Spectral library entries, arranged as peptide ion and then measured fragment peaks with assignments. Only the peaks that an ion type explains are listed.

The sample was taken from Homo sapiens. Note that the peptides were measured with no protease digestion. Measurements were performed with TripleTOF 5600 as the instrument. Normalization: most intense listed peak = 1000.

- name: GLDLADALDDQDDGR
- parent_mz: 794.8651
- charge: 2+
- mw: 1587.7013
peak 232.14 / 291 <y2>, peak 286.14 / 240 <b3>, peak 590.25 / 145 <y5>, peak 656.33 / 64 <b7>,
peak 705.28 / 173 <y6>, peak 751.39 / 66 <b8-H2O>, peak 769.41 / 66 <b8>, peak 820.32 / 476 <y7>,
peak 915.39 / 70 <y8-H2O>, peak 933.41 / 375 <y8>, peak 1004.43 / 191 <y9>, peak 1119.46 / 1000 <y10>,
peak 1190.51 / 458 <y11>, peak 1303.59 / 90 <y12>
Reliability: near certain

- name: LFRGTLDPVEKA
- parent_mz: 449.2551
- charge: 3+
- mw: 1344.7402
peak 218.15 / 133 <y2>, peak 233.16 / 44 <a2>, peak 326.17 / 126 <internal-LDP>, peak 329.19 / 48 <y3-H2O>,
peak 347.20 / 126 <y3>, peak 402.23 / 215 <b7++>, peak 446.26 / 107 <y4>, peak 543.29 / 458 <y10++>,
peak 543.31 / 1000 <y5>, peak 547.33 / 61 <a5>, peak 557.33 / 88 <b5-H2O>, peak 575.33 / 59 <b5>,
peak 658.34 / 100 <y6>, peak 660.43 / 212 <a6>, peak 670.41 / 64 <b6-H2O>, peak 688.42 / 97 <b6>,
peak 803.44 / 426 <b7>, peak 900.48 / 51 <b8>, peak 1085.60 / 318 <y10>
Reliability: near certain

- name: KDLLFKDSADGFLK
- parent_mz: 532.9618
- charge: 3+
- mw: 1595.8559
peak 120.08 / 90 <immonium F>, peak 129.10 / 296 <y1-H2O>, peak 227.10 / 60 <b2-NH3>, peak 244.13 / 45 <b2>,
peak 260.19 / 27 <y2>, peak 464.29 / 58 <y4>, peak 527.29 / 50 <parent-NH3+++>, peak 579.32 / 45 <y5>,
peak 617.37 / 60 <b5>, peak 650.35 / 47 <y6>, peak 734.90 / 71 <y13++>, peak 737.39 / 70 <y7>,
peak 745.48 / 27 <b6>, peak 834.41 / 80 <y8-H2O>, peak 852.41 / 71 <y8>, peak 860.46 / 29 <b7>,
peak 947.55 / 36 <b8>, peak 963.47 / 30 <y9-NH3>, peak 980.50 / 45 <y9>, peak 1240.61 / 76 <y11>,
peak 1337.69 / 29 <b12>, peak 1468.76 / 141 <y13>, peak 1596.86 / 1000 <parent>
Reliability: near certain